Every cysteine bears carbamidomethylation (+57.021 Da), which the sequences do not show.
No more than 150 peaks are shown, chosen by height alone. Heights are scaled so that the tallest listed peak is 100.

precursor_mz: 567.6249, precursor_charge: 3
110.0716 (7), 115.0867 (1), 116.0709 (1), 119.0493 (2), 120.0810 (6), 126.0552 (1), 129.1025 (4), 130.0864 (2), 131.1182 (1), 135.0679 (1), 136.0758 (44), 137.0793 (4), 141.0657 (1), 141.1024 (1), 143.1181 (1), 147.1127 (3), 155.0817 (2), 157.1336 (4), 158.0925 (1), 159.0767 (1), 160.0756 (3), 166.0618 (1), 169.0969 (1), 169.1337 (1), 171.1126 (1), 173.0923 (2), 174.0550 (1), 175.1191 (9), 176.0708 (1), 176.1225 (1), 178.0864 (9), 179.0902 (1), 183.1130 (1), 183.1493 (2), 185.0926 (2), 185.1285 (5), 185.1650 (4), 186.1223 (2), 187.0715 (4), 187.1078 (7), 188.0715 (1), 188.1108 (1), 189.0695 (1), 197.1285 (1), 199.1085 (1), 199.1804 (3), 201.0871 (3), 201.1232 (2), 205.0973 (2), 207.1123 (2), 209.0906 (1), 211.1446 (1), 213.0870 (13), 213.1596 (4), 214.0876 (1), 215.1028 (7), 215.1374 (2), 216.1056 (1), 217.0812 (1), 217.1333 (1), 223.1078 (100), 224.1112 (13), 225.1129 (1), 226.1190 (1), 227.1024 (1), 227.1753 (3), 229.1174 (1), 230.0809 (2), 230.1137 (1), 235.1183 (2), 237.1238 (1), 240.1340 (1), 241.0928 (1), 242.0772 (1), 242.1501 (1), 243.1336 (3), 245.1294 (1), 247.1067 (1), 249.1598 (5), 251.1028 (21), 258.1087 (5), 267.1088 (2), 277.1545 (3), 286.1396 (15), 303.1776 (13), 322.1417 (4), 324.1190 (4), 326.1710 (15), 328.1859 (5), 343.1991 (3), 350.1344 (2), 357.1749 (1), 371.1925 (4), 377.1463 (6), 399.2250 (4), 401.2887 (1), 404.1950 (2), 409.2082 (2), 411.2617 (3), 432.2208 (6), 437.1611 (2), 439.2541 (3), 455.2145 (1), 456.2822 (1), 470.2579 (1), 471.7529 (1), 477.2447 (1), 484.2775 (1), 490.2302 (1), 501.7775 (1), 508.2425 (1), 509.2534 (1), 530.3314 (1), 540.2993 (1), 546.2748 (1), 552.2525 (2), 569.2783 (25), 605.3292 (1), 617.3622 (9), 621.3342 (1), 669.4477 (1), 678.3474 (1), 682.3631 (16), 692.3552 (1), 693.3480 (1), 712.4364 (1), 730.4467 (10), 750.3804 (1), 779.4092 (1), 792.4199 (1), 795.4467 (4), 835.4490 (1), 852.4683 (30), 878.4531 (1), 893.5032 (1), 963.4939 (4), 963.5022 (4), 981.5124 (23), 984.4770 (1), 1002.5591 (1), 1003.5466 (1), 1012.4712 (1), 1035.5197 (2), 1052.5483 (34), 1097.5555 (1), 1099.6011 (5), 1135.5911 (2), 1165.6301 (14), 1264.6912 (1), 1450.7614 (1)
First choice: SYADVLAEGLIHEQR [99%]
Mods: none | Monoisotopic mass: 1699.8529 Da | Intensity explained: 70% | Backbone bonds with an ion: 13 of 14 | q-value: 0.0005 | Measured neutral mass: 1699.853 Da
Assigned peaks: y1 (175.1191), y2 (303.1776), y3 (432.2208), y4 (569.2783), y5 (682.3631), y6 (795.4467), y7 (852.4683), y8 (981.5124), y9 (1052.5483), y10 (1165.6301), y11 (1264.6912), y13 (1450.7614), b2 (251.1028), b3 (322.1417), y1-NH3 (158.0925), y4-NH3 (552.2525), y7-NH3 (835.4490), y8-H2O (963.5022), y9-NH3 (1035.5197), a2 (223.1078), int. GL-CO (143.1181), int. LA-CO (157.1336), int. AD-CO (159.0767), int. GL (171.1126), int. AE-CO (173.0923), int. LA (185.1285), int. VL-CO (185.1650), int. AD (187.0715), int. DV-CO (187.1078), int. LI-CO (199.1804), int. AE (201.0871), int. VL (213.1596), int. DV (215.1028), int. LI (227.1753), int. EQ-CO (230.1137), int. EQ (258.1087), int. HE (267.1088), int. ADV (286.1396), int. DVL (328.1859), int. YAD (350.1344), int. LAEG (371.1925), int. ADVL (399.2250), H immonium (110.0716), Y immonium (136.0758), Y immonium 13C (137.0793), y1 13C (176.1225), int. DV-CO 13C (188.1108), int. DV 13C (216.1056), a2 13C (224.1112), a2 13C2 (225.1129)

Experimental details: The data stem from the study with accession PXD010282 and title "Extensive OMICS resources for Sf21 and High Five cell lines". Species in the dataset: Spodoptera frugiperda and Trichoplusia ni. Conditions of this sample: strain: Sf21; material: cells; extract: tryptic peptides, high pH reversed-phase prefractionated; method: MaxQuant Andromeda peak list, HCD FTMS. Digestion enzyme: trypsin. Peaks come from MaxQuant's processed lists, in which most multiply charged fragments are given as 1+.